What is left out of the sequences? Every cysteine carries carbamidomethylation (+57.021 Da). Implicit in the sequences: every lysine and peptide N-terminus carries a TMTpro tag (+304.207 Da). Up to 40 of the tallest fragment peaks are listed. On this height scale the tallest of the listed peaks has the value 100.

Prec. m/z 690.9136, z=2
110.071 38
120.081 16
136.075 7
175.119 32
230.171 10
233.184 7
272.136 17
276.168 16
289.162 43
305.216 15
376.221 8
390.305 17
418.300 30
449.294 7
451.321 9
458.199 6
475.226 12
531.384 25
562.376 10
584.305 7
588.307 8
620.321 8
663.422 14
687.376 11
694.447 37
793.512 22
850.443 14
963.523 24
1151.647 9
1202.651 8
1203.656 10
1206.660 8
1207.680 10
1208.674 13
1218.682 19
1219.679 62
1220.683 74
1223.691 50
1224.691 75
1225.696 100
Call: LIYVIGENR (confidence 0.99)
Modified residues: only the fixed ones | Precursor mass error: +2.1 ppm | Explained intensity: 36% | Bond coverage: 7 of 8 | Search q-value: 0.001 | Organism: Homo sapiens
Fragment matches:
110.071 38 ?
120.081 16 ?
136.075 7 immonium Y
175.119 32 y1
230.171 10 ?
233.184 7 ?
272.136 17 y2-NH3
276.168 16 ?
289.162 43 y2
305.216 15 cleaved tag
376.221 8 IYV internal
390.305 17 a1
418.300 30 b1
449.294 7 ?
451.321 9 ?
458.199 6 y4-NH3
475.226 12 y4
531.384 25 b2
562.376 10 ?
584.305 7 ?
588.307 8 y5
620.321 8 ?
663.422 14 ?
687.376 11 y6
694.447 37 b3
793.512 22 b4
850.443 14 y7
963.523 24 y8
1151.647 9 ?
1202.651 8 ?
1203.656 10 ?
1206.660 8 ?
1207.680 10 ?
1208.674 13 ?
1218.682 19 ?
1219.679 62 ?
1220.683 74 ?
1223.691 50 ?
1224.691 75 ?
1225.696 100 ?

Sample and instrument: Sample organism: Homo sapiens. Recorded for this sample: material: cells. For digestion, trypsin was used. Fragmentation technique: HCD.